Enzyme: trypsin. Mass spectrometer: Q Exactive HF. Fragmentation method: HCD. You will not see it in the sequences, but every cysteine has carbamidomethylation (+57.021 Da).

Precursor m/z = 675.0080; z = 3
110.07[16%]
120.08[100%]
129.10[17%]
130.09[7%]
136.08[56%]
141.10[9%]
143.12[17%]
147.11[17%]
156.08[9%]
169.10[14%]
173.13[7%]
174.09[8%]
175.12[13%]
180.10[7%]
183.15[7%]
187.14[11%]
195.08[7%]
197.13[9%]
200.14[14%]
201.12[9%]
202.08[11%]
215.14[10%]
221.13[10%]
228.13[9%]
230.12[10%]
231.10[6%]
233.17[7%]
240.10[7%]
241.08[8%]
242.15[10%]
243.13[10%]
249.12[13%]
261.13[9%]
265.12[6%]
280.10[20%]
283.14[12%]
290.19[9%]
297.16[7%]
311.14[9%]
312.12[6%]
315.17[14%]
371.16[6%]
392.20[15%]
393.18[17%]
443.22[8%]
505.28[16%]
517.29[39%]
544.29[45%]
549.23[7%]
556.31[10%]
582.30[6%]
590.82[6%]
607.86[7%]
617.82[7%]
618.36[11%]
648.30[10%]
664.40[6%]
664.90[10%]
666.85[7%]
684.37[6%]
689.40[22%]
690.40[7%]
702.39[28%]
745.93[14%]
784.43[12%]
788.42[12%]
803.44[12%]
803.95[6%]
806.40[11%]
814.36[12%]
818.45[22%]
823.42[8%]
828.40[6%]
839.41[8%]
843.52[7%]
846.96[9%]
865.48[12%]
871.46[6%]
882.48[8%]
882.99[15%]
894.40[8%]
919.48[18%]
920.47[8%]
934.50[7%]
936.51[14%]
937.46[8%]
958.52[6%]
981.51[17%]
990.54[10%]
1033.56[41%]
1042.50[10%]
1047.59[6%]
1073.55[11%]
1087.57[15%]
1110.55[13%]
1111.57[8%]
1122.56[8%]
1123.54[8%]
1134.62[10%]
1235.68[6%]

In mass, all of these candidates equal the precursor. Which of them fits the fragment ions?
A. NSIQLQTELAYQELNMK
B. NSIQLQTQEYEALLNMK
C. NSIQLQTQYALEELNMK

B = NSIQLQTQEYEALLNMK. Looking at matched b and y ions, we get 8 for A, 13 for B and 9 for C.

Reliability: 0.99
Identified fragments: y1-H2O = 129.10, y1-NH3 = 130.09, Y immonium = 136.08, y1 = 147.11, a2 = 174.09, b2 = 202.08, y2-NH3 = 261.13, b3-H2O = 297.16, b3 = 315.17, y3 = 392.20, b4 = 443.22, y4 = 505.28, b5 = 556.31, y5 = 618.36, b6 = 684.37, y6 = 689.40, y7 = 818.45, y8 = 981.51, y9 = 1110.55